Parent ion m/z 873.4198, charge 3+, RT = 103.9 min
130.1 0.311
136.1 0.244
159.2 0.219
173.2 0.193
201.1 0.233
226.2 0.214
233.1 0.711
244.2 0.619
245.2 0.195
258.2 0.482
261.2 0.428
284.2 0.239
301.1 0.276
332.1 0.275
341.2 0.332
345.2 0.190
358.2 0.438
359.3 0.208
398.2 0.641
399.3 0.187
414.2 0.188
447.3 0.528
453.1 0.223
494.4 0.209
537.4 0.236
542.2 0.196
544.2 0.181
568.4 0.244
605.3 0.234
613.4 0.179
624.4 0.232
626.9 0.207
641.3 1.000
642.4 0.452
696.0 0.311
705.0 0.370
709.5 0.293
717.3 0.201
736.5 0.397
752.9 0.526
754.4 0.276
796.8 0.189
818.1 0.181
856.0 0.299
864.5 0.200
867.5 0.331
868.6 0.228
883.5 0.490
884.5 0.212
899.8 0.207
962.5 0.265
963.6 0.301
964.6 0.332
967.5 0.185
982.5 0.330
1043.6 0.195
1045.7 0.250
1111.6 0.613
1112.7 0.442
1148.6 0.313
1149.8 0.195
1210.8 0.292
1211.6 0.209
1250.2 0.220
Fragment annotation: 244.2: y2 | 358.2: y3 | 544.2: y4 | 962.5: y8 | 1148.6: y10 | 705.0: y12 2+ | 883.5: b8 | 982.5: b9 | 1111.6: b10 | 130.1: y1-NH3 | 226.2: y2-H2O | 341.2: y3-NH3 | 624.4: y5-NH3 | 964.6: b9-H2O | 613.4: a6 | 641.3: y5 or b6 | 754.4: b7 or y13 2+ | 867.5: parent-H2O 3+ | 136.1: immonium Y | 159.2: immonium W | 884.5: b8 M+1 | 1112.7: b10 M+1 | 1149.8: y10 M+1
Candidate peptides:
1. FPPPSDLEVEVPYADGTYPWNPK	99%
Modified residues: none
Calculated monoisotopic mass: 2617.2377 Da
Mass error: -0.0 ppm
Explained intensity: 41%
Bond coverage: 9 of 22
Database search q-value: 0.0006
Protein: Uncharacterized protein (FOXG_07675, A0A0J9V1F0)
Protein's organism: Fusarium oxysporum
Observed mass: 2617.238 Da

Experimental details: The sample was taken from Fusarium oxysporum f. sp. lycopersici 4287. Recorded for this sample: strain: 4287; extract: secreted proteins, 3 kDa cutoff concentrate, in-gel trypsin digest. Digestion of the proteins employed trypsin. The spectra were recorded on LTQ Orbitrap Elite. MS2 resolution: low (0.5 m/z tolerance).